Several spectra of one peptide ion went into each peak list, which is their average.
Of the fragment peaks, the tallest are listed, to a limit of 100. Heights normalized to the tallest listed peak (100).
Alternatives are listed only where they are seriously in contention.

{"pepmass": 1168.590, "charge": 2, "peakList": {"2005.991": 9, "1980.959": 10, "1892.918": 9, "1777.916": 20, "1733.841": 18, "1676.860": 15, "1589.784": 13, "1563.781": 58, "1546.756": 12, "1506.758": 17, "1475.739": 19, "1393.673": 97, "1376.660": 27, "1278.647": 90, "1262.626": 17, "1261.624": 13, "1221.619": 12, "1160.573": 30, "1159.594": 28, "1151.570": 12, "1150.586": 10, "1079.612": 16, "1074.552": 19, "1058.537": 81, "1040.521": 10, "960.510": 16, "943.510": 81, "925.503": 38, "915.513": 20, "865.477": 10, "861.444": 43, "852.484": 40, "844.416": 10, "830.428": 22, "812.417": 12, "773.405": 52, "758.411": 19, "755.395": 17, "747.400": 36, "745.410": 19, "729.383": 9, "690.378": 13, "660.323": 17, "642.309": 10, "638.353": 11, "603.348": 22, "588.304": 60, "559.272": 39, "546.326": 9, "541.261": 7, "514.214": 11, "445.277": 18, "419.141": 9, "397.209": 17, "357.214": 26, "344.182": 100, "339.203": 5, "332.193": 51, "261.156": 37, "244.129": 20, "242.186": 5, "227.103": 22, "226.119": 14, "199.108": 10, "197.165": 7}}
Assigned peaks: 242.186 [b2], 244.129 [y2-17], 261.156 [y2], 332.193 [y3], 339.203 [b3-18], 357.214 [b3], 419.141 [int. DSDT], 445.277 [y4], 541.261 [b5-18], 546.326 [y5], 559.272 [b5], 603.348 [y6], 642.309 [b6-18], 660.323 [b6], 690.378 [y7], 729.383 [y8-18], 745.410 [a7], 747.400 [y8], 755.395 [b7-18], 773.405 [b7], 812.417 [b8-18], 830.428 [b8], 844.416 [y9-17], 861.444 [y9], 915.513 [a9], 925.503 [b9-18], 943.510 [b9], 960.510 [y10], 1040.521 [b10-18], 1058.537 [b10], 1074.552 [y11], 1159.594 [prec-18^2], 1221.619 [y12], 1261.624 [y13-17], 1262.626 [b12], 1278.647 [y13], 1376.660 [b13], 1393.673 [y14], 1475.739 [b14], 1506.758 [y15], 1546.756 [y16-17], 1563.781 [y16], 1589.784 [b15], 1676.860 [y17], 1733.841 [b17], 1777.916 [y18]
Proposed sequence: KIDSDTLGLN(+0.98)GFNVNGSGTIANK
Match probability: 99%
Other contenders: none found
Mods: deamidation on N10; Elemental formula: C99H162N28O37; Calculated monoisotopic mass: 2335.1656 Da; Explained intensity: 75%; Order not fixed by the main ion series: K1-I2, S4-D5, N22-K23

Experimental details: The sample is from Escherichia coli. Fragmentation used: HCD.